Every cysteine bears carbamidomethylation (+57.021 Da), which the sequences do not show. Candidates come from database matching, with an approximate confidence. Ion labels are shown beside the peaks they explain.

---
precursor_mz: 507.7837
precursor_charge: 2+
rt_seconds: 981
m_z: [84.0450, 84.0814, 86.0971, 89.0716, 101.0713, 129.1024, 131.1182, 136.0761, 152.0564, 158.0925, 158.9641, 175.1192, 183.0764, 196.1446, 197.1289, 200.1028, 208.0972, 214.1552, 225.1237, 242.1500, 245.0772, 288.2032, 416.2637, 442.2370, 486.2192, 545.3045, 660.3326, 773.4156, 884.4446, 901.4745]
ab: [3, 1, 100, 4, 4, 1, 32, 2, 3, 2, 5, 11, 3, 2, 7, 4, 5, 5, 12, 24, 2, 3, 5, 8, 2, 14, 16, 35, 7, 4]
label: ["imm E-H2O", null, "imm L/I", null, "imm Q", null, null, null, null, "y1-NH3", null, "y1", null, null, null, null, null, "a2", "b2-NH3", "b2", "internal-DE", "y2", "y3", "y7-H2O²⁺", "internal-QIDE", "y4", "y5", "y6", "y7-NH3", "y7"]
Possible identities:
1. LQIDEQLR: 99%
Chemical formula: C43H75N13O15 | Matched intensity: 79% | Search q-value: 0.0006 | Observed mass: 1013.553 Da

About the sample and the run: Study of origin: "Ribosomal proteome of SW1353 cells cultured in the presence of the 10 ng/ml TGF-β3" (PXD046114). Source organism: Homo sapiens. The study asks whether prolonged TGF-beta stimulation changes ribosome composition in a chondrocytic cell line. SW1353 cells were cultured for 3 days with or without 10 ng/ml TGF-beta, ribosomes were isolated from cytoplasmic fractions over a sucrose cushion, and their proteome was compared by label-free LC-MS/MS (3 control and 3 treated samples). Recorded for this sample: strain: SW1353; material: isolated ribosomes (cytoplasmic fraction); treatment: control (medium refresh); time: 3 days; medium: DMEM high glucose with 10% fetal calf serum; extract: sucrose cushion ribosome pellet. Protease: trypsin. Acquisition was done on Q Exactive HF.